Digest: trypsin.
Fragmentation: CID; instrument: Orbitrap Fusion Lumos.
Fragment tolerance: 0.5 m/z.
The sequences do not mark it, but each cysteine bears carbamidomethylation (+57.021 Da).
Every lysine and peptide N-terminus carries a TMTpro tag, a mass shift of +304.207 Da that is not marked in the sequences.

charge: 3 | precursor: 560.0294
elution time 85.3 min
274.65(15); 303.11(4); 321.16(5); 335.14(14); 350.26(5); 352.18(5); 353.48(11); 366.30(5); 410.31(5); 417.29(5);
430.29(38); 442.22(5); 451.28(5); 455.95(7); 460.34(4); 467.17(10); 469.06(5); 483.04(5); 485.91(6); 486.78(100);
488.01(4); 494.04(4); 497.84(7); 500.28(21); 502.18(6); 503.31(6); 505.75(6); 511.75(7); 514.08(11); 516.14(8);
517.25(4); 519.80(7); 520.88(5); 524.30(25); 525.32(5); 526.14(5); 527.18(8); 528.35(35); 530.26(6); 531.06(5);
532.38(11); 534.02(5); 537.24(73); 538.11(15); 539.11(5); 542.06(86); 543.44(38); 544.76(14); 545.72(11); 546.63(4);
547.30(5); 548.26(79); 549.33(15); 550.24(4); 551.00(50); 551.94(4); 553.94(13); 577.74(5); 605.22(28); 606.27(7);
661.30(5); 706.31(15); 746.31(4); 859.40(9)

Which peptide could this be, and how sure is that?
VLTQLITGPK
Confidence: secure, 99%

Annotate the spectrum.
ion	m/z
b6^2	486.78
y2	548.26
b7^2	537.24
b5^2	430.29
b7-H2O^2	528.35
y3	605.22
y2^2	274.65
y4	706.31
y2 isotope	549.33
precursor-H2O^3	553.94
y6^2	467.17
b5	859.40
y3 isotope	606.27
y5^2	410.31
y1	451.28
b4	746.31

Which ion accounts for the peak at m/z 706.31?
The ion observed at m/z 706.31 is y4. It represents the last 4 residues (TGPK), charge 1+.